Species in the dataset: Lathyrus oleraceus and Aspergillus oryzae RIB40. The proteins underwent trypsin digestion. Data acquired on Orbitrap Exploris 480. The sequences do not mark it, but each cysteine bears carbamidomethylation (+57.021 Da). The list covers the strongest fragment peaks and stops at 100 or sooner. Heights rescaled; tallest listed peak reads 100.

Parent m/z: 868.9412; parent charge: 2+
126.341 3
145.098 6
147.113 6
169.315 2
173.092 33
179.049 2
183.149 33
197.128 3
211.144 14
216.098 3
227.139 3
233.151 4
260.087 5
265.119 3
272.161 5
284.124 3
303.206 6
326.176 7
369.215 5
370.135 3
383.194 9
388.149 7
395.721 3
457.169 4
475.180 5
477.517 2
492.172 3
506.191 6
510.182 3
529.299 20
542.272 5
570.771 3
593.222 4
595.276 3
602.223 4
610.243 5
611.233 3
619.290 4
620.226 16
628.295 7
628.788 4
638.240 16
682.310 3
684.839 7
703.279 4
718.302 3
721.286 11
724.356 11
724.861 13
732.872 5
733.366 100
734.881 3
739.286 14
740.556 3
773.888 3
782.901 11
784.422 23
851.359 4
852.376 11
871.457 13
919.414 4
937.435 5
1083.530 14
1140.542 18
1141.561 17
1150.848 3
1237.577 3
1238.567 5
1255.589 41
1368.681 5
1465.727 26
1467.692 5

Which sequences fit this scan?
1. TAVPIN[Deamidated]GPDSPGTPEGVK: probable

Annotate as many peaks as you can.
| m/z | ion |
|---|---|
| 145.10 | a2 |
| 147.11 | y1 |
| 173.09 | b2 |
| 183.15 | internal-PI-CO |
| 197.13 | internal-VP |
| 211.14 | internal-PI |
| 272.16 | b3 |
| 284.12 | internal-PEG |
| 303.21 | y3 |
| 369.22 | b4 |
| 383.19 | internal-PIN[Deamidated]G |
| 529.30 | y5 |
| 542.27 | y11++ |
| 595.28 | internal-PIN[Deamidated]GPD |
| 619.29 | y13-H2O++ |
| 628.30 | y13++ |
| 684.84 | y14++ |
| 724.36 | y15-H2O++ |
| 724.86 | y15-NH3++ |
| 733.37 | y15++ |
| 773.89 | y16-H2O++ |
| 782.90 | y16++ |
| 784.42 | y8 |
| 871.46 | y9 |
| 1083.53 | y11 |
| 1140.54 | y12 |
| 1237.58 | y13-H2O |
| 1238.57 | y13-NH3 |
| 1255.59 | y13 |
| 1368.68 | y14 |
| 1465.73 | y15 |

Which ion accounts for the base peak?
You are looking at y15++ at m/z 733.366, which corresponds to the last 15 residues (PINGPDSPGTPEGVK), charge 2+.

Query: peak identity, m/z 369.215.
Identity of m/z 369.215: b4 - the first 4 residues (TAVP), charge 1+.

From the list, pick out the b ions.
b2, b3 and b4.